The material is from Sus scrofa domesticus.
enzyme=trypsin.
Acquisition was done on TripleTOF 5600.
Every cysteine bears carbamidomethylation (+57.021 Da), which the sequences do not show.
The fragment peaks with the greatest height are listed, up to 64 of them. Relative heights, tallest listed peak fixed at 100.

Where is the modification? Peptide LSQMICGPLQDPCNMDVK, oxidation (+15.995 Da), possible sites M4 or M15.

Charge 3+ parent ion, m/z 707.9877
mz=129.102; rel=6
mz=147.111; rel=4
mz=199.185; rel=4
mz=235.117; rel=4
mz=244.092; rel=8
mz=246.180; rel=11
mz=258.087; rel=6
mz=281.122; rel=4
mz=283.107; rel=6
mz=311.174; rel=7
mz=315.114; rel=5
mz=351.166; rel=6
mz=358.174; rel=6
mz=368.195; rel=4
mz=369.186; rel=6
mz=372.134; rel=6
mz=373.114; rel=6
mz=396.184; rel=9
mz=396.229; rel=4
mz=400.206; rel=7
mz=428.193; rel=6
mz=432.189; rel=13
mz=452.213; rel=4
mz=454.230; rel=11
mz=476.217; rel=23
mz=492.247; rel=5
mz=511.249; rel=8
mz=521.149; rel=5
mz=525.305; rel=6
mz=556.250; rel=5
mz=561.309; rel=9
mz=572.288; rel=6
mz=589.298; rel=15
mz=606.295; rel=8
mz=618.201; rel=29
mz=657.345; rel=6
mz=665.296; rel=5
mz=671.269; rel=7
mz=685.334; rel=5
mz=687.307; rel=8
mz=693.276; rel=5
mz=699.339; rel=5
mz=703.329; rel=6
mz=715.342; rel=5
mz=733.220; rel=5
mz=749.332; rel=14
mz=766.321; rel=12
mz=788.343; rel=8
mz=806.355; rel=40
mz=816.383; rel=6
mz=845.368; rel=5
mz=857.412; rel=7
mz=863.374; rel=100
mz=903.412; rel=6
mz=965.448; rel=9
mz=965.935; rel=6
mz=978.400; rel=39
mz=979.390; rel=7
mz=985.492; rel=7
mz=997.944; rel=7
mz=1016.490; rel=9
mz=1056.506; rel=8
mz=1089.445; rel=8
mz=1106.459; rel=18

Agreement with b7 at 806.355, y7 at 863.374 and y8 at 978.400 is found for M4 but not for M15. The site is M4: LSQM(+15.99)ICGPLQDPCNMDVK.

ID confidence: near certain
Explained peaks: 863.374 y7 | 806.355 b7 | 978.400 y8 | 618.201 internal PCNMD | 476.217 b4 | 1106.459 y9 | 589.298 b5 | 749.332 b6 | 432.189 y7^2 | 766.321 y6 | 246.180 y2 | 454.230 internal PLQD | 1016.490 b9 | 561.309 a5 | 687.307 y12^2 | 606.295 y5 | 1089.445 y9-17 | 244.092 internal QD | 788.343 b7-18 | 311.174 b3-18 | 129.102 y1-18 | 525.305 b5-64 | 903.412 b8 | 428.193 internal ICGP | 372.134 internal PCN | 373.114 internal DPC | 492.247 y4 | 685.334 b6-64 | 521.149 internal CNMD | 315.114 internal CGP | 845.368 y7-18 | 147.111 y1